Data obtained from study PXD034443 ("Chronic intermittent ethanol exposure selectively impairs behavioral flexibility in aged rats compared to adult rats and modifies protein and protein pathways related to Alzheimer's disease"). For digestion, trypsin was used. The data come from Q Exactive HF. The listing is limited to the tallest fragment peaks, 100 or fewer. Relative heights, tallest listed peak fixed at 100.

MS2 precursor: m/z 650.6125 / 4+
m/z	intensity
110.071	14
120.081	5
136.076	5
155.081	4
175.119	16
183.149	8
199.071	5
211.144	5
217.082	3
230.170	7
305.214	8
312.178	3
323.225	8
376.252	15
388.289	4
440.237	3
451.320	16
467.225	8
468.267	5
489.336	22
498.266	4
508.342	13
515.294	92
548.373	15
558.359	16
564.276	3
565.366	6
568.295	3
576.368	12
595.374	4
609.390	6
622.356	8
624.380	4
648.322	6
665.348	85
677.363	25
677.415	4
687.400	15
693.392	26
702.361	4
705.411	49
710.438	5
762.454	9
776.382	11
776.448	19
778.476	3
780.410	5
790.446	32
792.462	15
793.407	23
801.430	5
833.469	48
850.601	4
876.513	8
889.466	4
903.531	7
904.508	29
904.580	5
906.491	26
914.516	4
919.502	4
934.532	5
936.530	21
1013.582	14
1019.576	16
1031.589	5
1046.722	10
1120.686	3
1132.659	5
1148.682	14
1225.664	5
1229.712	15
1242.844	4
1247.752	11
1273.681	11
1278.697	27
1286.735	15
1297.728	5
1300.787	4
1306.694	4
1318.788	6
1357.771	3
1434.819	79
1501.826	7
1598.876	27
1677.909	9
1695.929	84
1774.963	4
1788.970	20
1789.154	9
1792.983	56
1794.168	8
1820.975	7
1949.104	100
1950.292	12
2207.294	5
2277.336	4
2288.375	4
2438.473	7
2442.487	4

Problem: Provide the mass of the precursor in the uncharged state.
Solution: By the relation M = (m/z − 1.00728) × 4, M is 2598.421 Da.

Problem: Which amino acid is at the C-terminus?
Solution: Arginine, R.

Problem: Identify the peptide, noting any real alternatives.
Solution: [+304.2071]-AISEAGAPPGSAGPLLLQPQQHR (99%)

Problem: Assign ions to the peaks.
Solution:
m/z 110.071: imm(H)
m/z 155.081: internal-PG
m/z 175.119: y1
m/z 183.149: internal-PL-28
m/z 199.071: internal-SE-18
m/z 211.144: internal-PL
m/z 217.082: internal-SE
m/z 305.214: cleaved tag
m/z 312.178: y2
m/z 376.252: b1
m/z 440.237: y3
m/z 467.225: internal-PPGSAG
m/z 489.336: b2
m/z 548.373: a3
m/z 558.359: b3-18
m/z 568.295: y4
m/z 576.368: b3
m/z 648.322: y5-17
m/z 665.348: y5
m/z 677.415: a4
m/z 687.400: b4-18
m/z 705.411: b4
m/z 776.382: y6-17
m/z 776.448: b5
m/z 793.407: y6
m/z 833.469: b6
m/z 876.513: a7
m/z 889.466: y7-17
m/z 904.508: b7
m/z 906.491: y7
m/z 1019.576: y8
m/z 1132.659: y9
m/z 1229.712: y10
m/z 1286.735: y11
m/z 1357.771: y12
m/z 1501.826: y14
m/z 1598.876: y15
m/z 1677.909: y16-18
m/z 1695.929: y16

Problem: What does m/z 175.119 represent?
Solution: That peak, m/z 175.119, is y1: the last residue (R), charge 1+.

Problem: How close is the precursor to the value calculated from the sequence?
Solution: The error is +0.2 ppm relative to the theoretical m/z of 650.6123.